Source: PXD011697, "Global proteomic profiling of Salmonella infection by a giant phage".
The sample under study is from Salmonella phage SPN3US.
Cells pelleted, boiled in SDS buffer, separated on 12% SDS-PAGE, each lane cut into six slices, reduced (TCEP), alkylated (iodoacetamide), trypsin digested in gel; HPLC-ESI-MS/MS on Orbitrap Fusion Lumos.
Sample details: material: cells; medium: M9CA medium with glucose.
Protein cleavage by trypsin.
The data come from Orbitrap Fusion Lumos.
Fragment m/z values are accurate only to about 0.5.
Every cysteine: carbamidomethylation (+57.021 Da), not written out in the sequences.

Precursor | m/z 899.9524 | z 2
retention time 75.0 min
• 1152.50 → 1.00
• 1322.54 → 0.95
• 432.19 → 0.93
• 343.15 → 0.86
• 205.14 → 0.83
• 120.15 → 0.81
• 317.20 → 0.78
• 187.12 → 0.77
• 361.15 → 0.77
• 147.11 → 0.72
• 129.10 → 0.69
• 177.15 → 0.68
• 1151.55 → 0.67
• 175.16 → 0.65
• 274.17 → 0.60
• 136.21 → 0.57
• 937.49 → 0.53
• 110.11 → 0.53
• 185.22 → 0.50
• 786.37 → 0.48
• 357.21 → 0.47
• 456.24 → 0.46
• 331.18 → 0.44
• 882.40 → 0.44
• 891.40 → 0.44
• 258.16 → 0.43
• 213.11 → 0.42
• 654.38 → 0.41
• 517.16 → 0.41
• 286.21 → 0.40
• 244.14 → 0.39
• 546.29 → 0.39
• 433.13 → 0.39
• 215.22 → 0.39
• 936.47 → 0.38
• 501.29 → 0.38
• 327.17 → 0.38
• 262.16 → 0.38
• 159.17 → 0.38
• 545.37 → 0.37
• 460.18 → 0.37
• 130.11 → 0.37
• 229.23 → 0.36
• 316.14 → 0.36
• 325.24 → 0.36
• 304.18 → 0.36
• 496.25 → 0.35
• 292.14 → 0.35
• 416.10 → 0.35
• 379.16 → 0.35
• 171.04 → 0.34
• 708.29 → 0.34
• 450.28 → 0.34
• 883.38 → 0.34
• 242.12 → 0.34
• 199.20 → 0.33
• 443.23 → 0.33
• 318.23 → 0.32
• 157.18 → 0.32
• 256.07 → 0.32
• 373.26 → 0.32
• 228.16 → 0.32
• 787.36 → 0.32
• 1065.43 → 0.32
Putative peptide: GFSSVGLSQNNYLDGLK
ID confidence: 99%
Modifications: none; Calculated mass: 1797.8897 Da; Mass error: +0.3 ppm; Explained intensity: 34%; Backbone bonds with an ion: 10 of 16; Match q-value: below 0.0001; Observed mass: 1797.890 Da; Residues whose order the peaks leave open: G1-F2, V5-L7, S8-Q9, G15-L16
Fragment matches: {"y1": 147.11, "y3": 317.20, "y4": 432.19, "y5": 545.37, "y6": 708.29, "y8": 936.47, "y10": 1151.55, "b2": 205.14, "b3": 292.14, "b4": 379.16, "y1-H2O": 129.10, "b2-H2O": 187.12, "b4-H2O": 361.15, "b5-H2O": 460.18, "a2": 177.15, "imm. F": 120.15, "imm. Y": 136.21}